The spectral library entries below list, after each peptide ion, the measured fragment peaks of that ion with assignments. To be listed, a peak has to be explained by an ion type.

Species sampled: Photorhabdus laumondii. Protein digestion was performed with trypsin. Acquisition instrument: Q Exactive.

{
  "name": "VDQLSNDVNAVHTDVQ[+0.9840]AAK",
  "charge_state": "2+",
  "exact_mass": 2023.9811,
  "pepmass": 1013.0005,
  "peakList": [[147.11, 15, "y1"], [215.10, 15, "b2"], [218.15, 20, "y2"], [244.09, 17, "int(DQ)"], [289.19, 29, "y3"], [343.16, 100, "b3"], [357.18, 11, "int(DQL)"], [418.23, 18, "y4"], [428.25, 10, "a4"], [456.25, 21, "b4"], [517.30, 19, "y5"], [632.33, 14, "y6"], [733.37, 32, "y7"], [755.32, 10, "b7-NH3"], [772.35, 15, "b7"], [785.38, 18, "y15^2+"], [841.92, 12, "y16^2+"], [870.43, 77, "y8"], [897.44, 20, "y17-NH3^2+"], [905.95, 11, "y17^2+"], [963.47, 8, "y18^2+"], [969.50, 27, "y9"], [1004.00, 13, "precursor-H2O^2+"], [1004.49, 39, "precursor-NH3^2+"], [1040.54, 23, "y10"], [1056.50, 11, "b10"], [1154.58, 47, "y11"], [1253.65, 27, "y12"], [1368.68, 19, "y13"], [1482.72, 26, "y14"], [1552.74, 11, "y15-NH3"], [1569.76, 55, "y15"], [1682.84, 10, "y16"], [1736.81, 8, "b16"]]
}
Probability correct: 99%

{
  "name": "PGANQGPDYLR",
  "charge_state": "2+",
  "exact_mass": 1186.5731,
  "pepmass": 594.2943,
  "peakList": [[84.05, 11, "imm. Q-NH3"], [86.10, 18, "imm. L/I"], [101.07, 34, "imm. Q"], [127.09, 14, "a2"], [129.07, 14, "int(GA)"], [136.08, 9, "imm. Y"], [155.08, 65, "b2"], [175.12, 38, "y1"], [186.09, 14, "int(AN)"], [226.12, 43, "b3"], [243.11, 12, "int(NQ)"], [288.20, 11, "y2"], [323.14, 13, "b4-NH3"], [340.16, 39, "b4"], [451.20, 13, "b5-NH3"], [451.27, 42, "y3"], [468.22, 13, "b5"], [585.29, 10, "precursor-H2O^2+"], [585.78, 30, "precursor-NH3^2+"], [663.35, 37, "y5"], [720.37, 100, "y6"], [737.32, 9, "b8"], [831.40, 19, "y7-NH3"], [848.43, 20, "y7"], [962.47, 33, "y8"], [1033.51, 23, "y9"], [1090.53, 52, "y10"]]
}
Probability correct: 99%

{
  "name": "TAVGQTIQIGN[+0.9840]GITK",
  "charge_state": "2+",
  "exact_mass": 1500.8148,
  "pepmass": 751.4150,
  "peakList": [[129.10, 8, "y1-H2O"], [145.10, 35, "a2"], [147.11, 10, "y1"], [173.09, 100, "b2"], [186.09, 11, "int(GQ)"], [248.16, 23, "y2"], [269.12, 11, "int(GQT-H2O)"], [272.16, 23, "b3"], [285.16, 19, "int(VGQ)"], [287.14, 10, "int(GQT)"], [329.18, 9, "b4"], [343.20, 6, "y7-H2O^2+"], [386.20, 8, "int(VGQT)"], [418.27, 36, "y4"], [439.23, 8, "b5-H2O"], [457.24, 8, "b5"], [533.29, 25, "y5"], [540.28, 8, "b6-H2O"], [558.29, 8, "b6"], [578.32, 8, "y11-H2O^2+"], [590.32, 84, "y6"], [607.33, 6, "y12-NH3^2+"], [656.37, 5, "y13-H2O^2+"], [703.40, 49, "y7"], [813.44, 12, "y8-H2O"], [814.43, 32, "y8-NH3"], [831.46, 52, "y8"], [944.54, 43, "y9"], [1045.59, 55, "y10"], [1173.64, 9, "y11"], [1212.66, 6, "y12-H2O"], [1213.65, 10, "y12-NH3"], [1230.67, 55, "y12"], [1329.74, 8, "y13"]]
}
Probability correct: 99%